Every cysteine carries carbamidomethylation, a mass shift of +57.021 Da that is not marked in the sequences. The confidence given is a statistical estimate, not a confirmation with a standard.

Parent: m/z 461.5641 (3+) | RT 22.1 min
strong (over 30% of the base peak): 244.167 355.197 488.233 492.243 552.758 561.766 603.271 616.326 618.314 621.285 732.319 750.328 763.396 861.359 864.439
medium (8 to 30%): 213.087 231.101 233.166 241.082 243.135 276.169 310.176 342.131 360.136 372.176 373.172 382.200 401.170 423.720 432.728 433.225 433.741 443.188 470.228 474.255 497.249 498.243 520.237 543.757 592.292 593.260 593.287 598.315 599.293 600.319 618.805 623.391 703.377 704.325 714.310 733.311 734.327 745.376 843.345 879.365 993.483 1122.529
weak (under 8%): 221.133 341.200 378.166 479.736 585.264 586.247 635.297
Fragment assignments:
y2+ +PK	244.167
y4+ +DE	488.233
y5+ +K	616.326
y6+ +F	763.396
y6++	382.200
y7+ +T	864.439
y7++	432.728
y8+ +E	993.483
y8++	497.249
y9+ +E	1122.529
y9++	561.766
y10++ +I	618.314
b10++	618.805
y3-H2O+	355.197
y4-H2O+	470.228
y5-H2O+	598.315
y5-NH3+	599.293
y6-H2O+	745.376
y7-H2O++	423.720
y9-H2O++	552.758
a2+	233.166
internal IE	243.135
internal FK	276.169
internal DEP	342.131
internal EET	360.136
internal IEE	372.176
internal KDE	373.172
internal ETF	378.166
internal TFKD	492.243
internal FKDE	520.237
Candidate peptides:
1. FIEETFKDEPK 0.99
Modifications: none | Formula: C64H95N13O21 | Calculated monoisotopic mass: 1381.6765 Da | Intensity explained: 61% | Bonds covered: 9 of 10 | Protein: Phosphopantetheine adenylyltransferase (coaD, A0AAC9GG75) | Precursor neutral mass: 1381.670 Da | Residues whose order the peaks leave open: D8-E9

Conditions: The biological material was derived from Flavobacterium sp. F52. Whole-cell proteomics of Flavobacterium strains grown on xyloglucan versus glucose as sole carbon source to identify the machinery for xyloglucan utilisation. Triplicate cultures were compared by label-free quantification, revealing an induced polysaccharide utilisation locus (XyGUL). Sample details: strain: DSM2064 (UW101); material: whole cells; medium: minimal A medium with xyloglucan. Proteins were digested with trypsin. Spectra were acquired on Orbitrap Fusion.